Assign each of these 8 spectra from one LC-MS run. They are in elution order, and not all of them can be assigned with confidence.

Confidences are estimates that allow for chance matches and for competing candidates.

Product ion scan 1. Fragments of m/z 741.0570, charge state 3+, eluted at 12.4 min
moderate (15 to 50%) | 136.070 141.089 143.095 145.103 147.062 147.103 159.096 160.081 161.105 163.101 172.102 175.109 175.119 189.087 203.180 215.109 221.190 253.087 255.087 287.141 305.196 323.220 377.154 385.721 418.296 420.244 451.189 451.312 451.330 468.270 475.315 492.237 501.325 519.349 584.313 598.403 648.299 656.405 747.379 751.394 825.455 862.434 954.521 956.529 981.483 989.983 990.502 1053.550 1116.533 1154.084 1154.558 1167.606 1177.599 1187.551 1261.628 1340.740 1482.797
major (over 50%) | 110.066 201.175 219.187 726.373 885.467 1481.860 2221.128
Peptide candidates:
  [iTRAQ8plex]-YSGGGVEVHDESTFK[iTRAQ8plex] picked at isotope +1, 30%
Peaks accounted for: 451.312 y1; 468.270 b1; 726.373 b5; 825.455 b6; 1053.550 b8; 1167.606 y7

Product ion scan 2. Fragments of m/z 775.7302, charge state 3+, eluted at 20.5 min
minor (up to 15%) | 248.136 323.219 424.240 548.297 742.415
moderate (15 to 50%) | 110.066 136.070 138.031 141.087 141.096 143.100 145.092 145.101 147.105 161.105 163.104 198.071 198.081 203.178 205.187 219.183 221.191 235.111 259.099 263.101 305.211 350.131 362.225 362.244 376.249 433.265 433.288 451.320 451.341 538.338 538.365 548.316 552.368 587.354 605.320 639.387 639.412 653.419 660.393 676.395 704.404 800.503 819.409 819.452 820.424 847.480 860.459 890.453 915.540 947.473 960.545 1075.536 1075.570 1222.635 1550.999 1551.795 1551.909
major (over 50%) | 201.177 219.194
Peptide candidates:
  [iTRAQ8plex]-GADGVDAN[Deamidated]GNSFDFTTK[iTRAQ8plex], 55%
  [iTRAQ8plex]-GADGVDANGN[Deamidated]SFDFTTK[iTRAQ8plex], 20%
  [iTRAQ8plex]-GADGVDANGNSFDFTTK[iTRAQ8plex] picked at isotope +1, 15%
The 1 Da shift has two readings: isotope or deamidation.
Peaks accounted for for the first candidate: 305.211 whole tag; 433.265 b2; 451.320 y1; 548.297 b3; 552.368 y2; 605.320 b4; 653.419 y3; 819.409 b6; 890.453 b7

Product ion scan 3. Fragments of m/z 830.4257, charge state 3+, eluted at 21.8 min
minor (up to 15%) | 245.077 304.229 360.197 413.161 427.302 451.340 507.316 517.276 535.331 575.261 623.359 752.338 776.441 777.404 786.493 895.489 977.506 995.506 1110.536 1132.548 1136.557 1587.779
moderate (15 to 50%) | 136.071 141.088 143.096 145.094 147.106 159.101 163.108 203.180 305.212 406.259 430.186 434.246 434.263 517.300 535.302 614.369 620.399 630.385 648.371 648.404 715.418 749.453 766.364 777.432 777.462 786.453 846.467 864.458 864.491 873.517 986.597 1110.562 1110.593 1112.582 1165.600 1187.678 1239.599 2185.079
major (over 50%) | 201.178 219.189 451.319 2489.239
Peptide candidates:
  [iTRAQ8plex]-ETIESMDEQNLSATYK[iTRAQ8plex], carrying a sodium ion in place of a proton (+21.982 Da) at an undetermined site, 90%
Peaks accounted for: 305.212 whole tag; 406.259 a1; 434.263 b1; 451.319 y1; 507.316 a2; 517.300 b2-H2O; 535.302 b2; 620.399 a3; 630.385 b3-H2O; 715.418 y3; 777.432 b4; 786.453 y4; 846.467 b5-H2O; 864.458 b5; 977.506 b6-H2O; 986.597 y6; 995.506 b6; 1110.536 b7; 2489.239 p

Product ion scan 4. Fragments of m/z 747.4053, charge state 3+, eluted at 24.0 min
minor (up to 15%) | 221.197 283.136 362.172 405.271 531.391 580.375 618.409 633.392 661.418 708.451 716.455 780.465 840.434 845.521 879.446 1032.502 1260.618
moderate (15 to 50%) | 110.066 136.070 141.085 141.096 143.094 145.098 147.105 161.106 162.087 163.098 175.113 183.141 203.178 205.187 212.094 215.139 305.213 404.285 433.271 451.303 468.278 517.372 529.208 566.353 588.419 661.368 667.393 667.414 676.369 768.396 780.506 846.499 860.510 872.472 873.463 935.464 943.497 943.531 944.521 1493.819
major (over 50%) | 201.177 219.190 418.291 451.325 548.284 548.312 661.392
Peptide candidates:
  [iTRAQ8plex]-QDLPNAMN[Deamidated]AAEITDK[iTRAQ8plex], 85%
  [iTRAQ8plex]-QDLPNAMNAAEITDK[iTRAQ8plex] picked at isotope +1, 10%
Share of listed intensity explained: 26%
Peaks accounted for for the first candidate: 305.213 whole tag; 405.271 a1; 433.271 b1; 451.325 y1; 529.208 int PNAMN[Deamidated]; 566.353 y2; 633.392 a3; 661.392 b3; 667.393 y3; 780.465 y4; 872.472 b5; 943.531 b6; 1260.618 b9

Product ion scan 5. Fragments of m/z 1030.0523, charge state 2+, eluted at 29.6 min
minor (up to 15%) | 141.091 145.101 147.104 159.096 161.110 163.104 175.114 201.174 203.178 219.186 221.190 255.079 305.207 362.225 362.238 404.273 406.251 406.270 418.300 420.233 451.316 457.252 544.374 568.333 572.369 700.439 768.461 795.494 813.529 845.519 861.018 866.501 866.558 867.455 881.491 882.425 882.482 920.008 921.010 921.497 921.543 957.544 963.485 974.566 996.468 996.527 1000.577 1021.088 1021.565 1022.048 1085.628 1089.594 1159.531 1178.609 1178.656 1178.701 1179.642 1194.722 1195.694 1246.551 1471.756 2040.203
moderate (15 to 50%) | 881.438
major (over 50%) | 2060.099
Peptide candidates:
  [iTRAQ8plex]-GPIQISYN[Deamidated]FNYGPAGR, 99%
Share of listed intensity explained: 20%
Peaks accounted for: 362.238 b1; 457.252 y5; 544.374 a3; 572.369 b3; 700.439 b4; 813.529 b5; 881.438 y8; 996.468 y9; 1159.531 y10; 1178.656 b8; 1246.551 y11

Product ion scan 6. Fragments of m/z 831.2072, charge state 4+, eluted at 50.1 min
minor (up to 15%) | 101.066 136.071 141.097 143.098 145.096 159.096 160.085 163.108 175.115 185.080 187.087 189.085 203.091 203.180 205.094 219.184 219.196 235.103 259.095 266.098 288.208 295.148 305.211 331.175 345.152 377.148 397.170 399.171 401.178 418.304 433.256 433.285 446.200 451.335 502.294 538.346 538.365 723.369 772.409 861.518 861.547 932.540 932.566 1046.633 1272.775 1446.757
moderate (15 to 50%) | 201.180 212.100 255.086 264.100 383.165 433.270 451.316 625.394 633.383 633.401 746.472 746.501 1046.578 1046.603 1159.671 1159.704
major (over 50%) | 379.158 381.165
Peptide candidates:
  [iTRAQ8plex]-QSLIN[Deamidated]AGGIIEQSFLPGGFSVEM[Oxidation]SSK[iTRAQ8plex], 75%
  [iTRAQ8plex]-QSLIN[Deamidated]AGGIIEQSFLP[Oxidation]GGFSVEMSSK[iTRAQ8plex], 15%
Too few site-determining ions to place the modification firmly.
Peaks accounted for for the first candidate: 305.211 whole tag; 433.270 b1; 451.316 y1; 502.294 b2-H2O; 538.346 y2; 625.394 y3; 633.383 b3; 723.369 y11++; 746.472 b4; 772.409 y4; 932.540 b6; 1046.578 b8; 1159.671 b9

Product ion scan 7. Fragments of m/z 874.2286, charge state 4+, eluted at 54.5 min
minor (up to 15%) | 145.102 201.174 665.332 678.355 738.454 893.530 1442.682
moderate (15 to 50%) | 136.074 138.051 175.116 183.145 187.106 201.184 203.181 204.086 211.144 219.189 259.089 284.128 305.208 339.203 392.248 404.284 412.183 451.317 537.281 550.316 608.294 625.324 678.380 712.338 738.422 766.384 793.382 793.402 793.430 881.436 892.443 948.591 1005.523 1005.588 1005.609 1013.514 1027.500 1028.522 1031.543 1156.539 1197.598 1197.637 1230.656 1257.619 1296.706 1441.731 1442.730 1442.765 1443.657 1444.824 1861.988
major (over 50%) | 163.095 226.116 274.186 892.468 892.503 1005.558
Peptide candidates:
  [iTRAQ8plex]-SASQN[Deamidated]VIPQLQSALPLVGQTEFNTFEDVR, 98%
Share of listed intensity explained: 29%
Peaks accounted for: 175.116 y1; 274.186 y2; 339.203 int IPQ; 392.248 b1; 550.316 b3; 665.332 y5; 678.380 b4; 766.384 y6; 793.402 b5; 892.468 b6; 1005.558 b7; 1027.500 y8; 1156.539 y9; 1230.656 b9; 1442.682 y12

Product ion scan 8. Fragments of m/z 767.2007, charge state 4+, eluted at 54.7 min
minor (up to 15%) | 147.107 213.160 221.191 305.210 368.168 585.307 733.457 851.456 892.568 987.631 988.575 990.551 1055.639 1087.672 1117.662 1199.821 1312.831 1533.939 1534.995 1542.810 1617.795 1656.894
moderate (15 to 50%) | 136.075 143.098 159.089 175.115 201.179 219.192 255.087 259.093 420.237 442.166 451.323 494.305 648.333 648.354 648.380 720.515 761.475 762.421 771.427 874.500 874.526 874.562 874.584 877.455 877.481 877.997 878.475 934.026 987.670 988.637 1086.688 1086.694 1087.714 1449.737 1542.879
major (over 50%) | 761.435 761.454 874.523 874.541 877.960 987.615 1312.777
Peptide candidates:
  [iTRAQ8plex]-DLDLLIVILPDNN[Deamidated]GSLYGDLK[iTRAQ8plex]R, 90%
  [iTRAQ8plex]-DLDLLIVILPDN[Deamidated]NGSLYGDLK[iTRAQ8plex]R, 5%
Too few site-determining ions to place the modification firmly.
Share of listed intensity explained: 44%
Peaks accounted for for the first candidate: 136.075 immonium Y; 420.237 b1; 585.307 y13+++; 648.354 b3; 648.380 y9-NH3++; 720.515 y3; 761.435 b4; 762.421 y11-H2O++; 771.427 y11++; 874.523 b5; 874.541 y5-H2O; 877.455 y13++; 877.960 y13++ isotope; 892.568 y5; 987.615 b6; 990.551 y15++; 1055.639 y6; 1086.688 b7; 1312.777 y9; 1312.831 b9; 1656.894 y12

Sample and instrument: This sample is of Arachis hypogaea origin. Sample details: run type: fraction series; material: shell; extract: high-pH reversed-phase peptide fraction; itraq channels: mixed treatment conditions. For digestion, trypsin was used. Measured on TripleTOF 5600.